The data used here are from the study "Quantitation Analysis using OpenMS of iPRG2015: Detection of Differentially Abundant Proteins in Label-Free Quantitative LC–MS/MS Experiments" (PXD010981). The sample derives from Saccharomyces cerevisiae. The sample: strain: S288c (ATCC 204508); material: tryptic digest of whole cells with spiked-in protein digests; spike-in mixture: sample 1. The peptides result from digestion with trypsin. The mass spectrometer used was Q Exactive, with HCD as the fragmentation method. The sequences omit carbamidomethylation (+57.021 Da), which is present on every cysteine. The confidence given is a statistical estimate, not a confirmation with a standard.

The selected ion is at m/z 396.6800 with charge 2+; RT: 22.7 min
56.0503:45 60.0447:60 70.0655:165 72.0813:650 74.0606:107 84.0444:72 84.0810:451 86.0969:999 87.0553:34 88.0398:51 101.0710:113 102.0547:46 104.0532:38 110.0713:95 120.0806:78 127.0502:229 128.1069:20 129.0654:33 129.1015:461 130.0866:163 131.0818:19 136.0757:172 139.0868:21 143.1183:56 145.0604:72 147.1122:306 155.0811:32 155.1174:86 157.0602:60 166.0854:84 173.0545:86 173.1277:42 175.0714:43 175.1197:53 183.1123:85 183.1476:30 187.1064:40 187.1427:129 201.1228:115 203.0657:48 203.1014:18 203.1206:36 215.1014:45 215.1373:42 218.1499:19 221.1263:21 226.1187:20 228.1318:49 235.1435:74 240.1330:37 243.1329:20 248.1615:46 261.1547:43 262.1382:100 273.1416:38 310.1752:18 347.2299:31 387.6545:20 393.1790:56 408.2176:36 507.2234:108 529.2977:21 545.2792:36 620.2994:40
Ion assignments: 147.1122 (y1 +K), 262.1382 (y2 +D), 393.1790 (y3 +M), 507.2234 (y4 +N), 620.2994 (y5 +L), 173.0545 (b2 +GD), 129.1015 (y1-H2O), 130.0866 (y1-NH3), 145.0604 (a2), 84.0810 (Imm-K-NH3), 86.0969 (Imm-L/I), 87.0553 (Imm-N), 88.0398 (Imm-D), 104.0532 (Imm-M)
Leading candidate: GDLNMDK 0.98
Molecular formula: C31H53N9O13S
Mass error: -3.7 ppm
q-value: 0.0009
Protein match: Mitochondrial import inner membrane translocase subunit TIM16 (PAM16, P42949)
Observed mass: 791.345 Da